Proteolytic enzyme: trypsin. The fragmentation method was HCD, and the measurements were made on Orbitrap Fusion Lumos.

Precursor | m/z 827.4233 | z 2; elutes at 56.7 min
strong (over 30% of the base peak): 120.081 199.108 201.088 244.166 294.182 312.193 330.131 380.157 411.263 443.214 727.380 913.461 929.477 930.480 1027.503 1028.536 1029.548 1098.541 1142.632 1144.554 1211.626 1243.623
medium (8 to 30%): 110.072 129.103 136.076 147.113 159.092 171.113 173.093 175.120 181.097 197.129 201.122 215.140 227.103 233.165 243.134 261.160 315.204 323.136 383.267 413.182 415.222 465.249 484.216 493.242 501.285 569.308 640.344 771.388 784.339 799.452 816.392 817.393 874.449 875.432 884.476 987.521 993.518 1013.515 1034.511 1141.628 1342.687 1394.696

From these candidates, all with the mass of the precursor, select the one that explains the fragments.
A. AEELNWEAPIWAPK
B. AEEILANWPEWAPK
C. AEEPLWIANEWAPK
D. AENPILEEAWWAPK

Choice B, AEEILANWPEWAPK. How many b and y ions does each candidate match? 9 for A, 12 for B, 7 for C and 6 for D.

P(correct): 99%
Matched peaks:
ion	m/z
y1 +K	147.11
y2 +P	244.17
y3 +A	315.20
y4 +W	501.29
y6 +PE	727.38
y7 +W	913.46
y8 +N	1027.50
y9 +A	1098.54
y10 +L	1211.63
b2 +AE	201.09
b3 +E	330.13
b4 +I	443.21
y1-H2O	129.10
a2	173.09
a4	415.22
WPE internal	413.18
immonium W	159.09